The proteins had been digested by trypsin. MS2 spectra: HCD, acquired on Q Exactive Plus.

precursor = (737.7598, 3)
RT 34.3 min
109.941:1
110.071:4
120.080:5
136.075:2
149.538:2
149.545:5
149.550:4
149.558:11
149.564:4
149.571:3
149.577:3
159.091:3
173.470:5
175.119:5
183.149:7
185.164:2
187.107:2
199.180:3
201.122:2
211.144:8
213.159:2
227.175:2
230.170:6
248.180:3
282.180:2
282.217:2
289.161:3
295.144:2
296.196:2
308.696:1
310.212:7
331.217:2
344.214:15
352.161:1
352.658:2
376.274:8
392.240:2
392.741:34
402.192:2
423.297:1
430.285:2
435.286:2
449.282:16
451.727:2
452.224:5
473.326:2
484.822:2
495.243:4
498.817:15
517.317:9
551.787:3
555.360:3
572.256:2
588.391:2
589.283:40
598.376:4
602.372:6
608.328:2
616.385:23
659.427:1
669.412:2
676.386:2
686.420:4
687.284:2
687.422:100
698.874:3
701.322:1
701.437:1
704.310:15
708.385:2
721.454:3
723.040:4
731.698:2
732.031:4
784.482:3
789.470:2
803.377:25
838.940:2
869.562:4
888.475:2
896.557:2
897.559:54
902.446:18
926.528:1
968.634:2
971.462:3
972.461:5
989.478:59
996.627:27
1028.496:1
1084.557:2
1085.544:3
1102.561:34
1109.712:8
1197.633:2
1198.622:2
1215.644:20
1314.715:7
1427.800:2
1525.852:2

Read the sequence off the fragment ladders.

The neutral mass is 2210.258 Da for the 3+ precursor at m/z 737.7598.

y series, read from the C-terminus, starting from water plus a proton (19.018):
y1 175.119: +156.101 = R
y2 289.161: +114.042 = N
y3 452.224: +163.063 = Y
y4 589.283: +137.059 = H
y5 704.310: +115.027 = D
y6 803.377: +99.067 = V
y7 902.446: +99.069 = V
y8 989.478: +87.032 = S
y9 1102.561: +113.083 = L/I
y10 1215.644: +113.083 = L/I
y11 1314.715: +99.071 = V
y12 1427.800: +113.085 = L/I
Remainder from the last y ion to MH+: 783.46 = residues left unassigned

b series (read from the N-terminus; start 1.007, a proton):
b1 331.217: +330.210 = T with the terminal +229.16
b2 430.285: +99.068 = V
b3 517.317: +87.032 = S
b4 616.385: +99.068 = V
b5 687.422: +71.037 = A
b6 784.482: +97.060 = P
b7 897.559: +113.077 = L/I
b8 996.627: +99.068 = V
b9 1109.712: +113.085 = L/I

Calculated mass 2210.263 Da; matched peptide [TMT6plex]-TVSVAPLVLLSVVDHYNR. The steps do not tell L from I, so the letters chosen there are not shown by the ladders.

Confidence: almost certain, 99%
Peaks accounted for: 687.422 (b5) | 989.478 (y8) | 897.559 (b7) | 589.283 (y4) | 1102.561 (y9) | 996.627 (b8) | 803.377 (y6) | 616.385 (b4) | 1215.644 (y10) | 902.446 (y7) | 704.310 (y5) | 517.317 (b3) | 211.144 (internal PL) | 1109.712 (b9) | 310.212 (internal PLV) | 183.149 (internal PL-CO) | 1314.715 (y11) | 230.170 (intact tag) | 452.224 (y3) | 175.119 (y1) | 110.071 (imm(H)) | 869.562 (a7) | 495.243 (y8²⁺) | 598.376 (b4-H2O) | 1085.544 (y9-NH3) | 784.482 (b6) | 971.462 (y8-H2O) | 551.787 (y9²⁺) | 199.180 (internal LL-CO) | 289.161 (y2) | 295.144 (y4²⁺) | 430.285 (b2) | 136.075 (imm(Y)) | 1084.557 (y9-H2O) | 572.256 (y4-NH3) | 588.391 (a4) | 1198.622 (y10-NH3) | 608.328 (y10²⁺) | 402.192 (y6²⁺) | 451.727 (y7²⁺) | 282.180 (internal APL) | 185.164 (internal LV-CO) | 331.217 (b1) | 213.159 (internal LV) | 187.107 (internal VS) | 968.634 (a8) | 669.412 (b5-H2O) | 352.658 (y5²⁺) | 227.175 (internal LL) | 687.284 (y5-NH3) | 201.122 (internal LS) | 1197.633 (y10-H2O) | 1427.800 (y12) | 423.297 (internal PLVL) | 352.161 (internal VDH) | 659.427 (a5)
Likely interfering peptide: [TMT6plex]-IADFLHPMLELVPEK[TMT6plex], charge 3, m/z 737.43; its peaks: 376.274 (y1) | 602.372 (y3) | 676.386 (b4) | 701.437 (y4) | 789.470 (b5) | 926.528 (b6)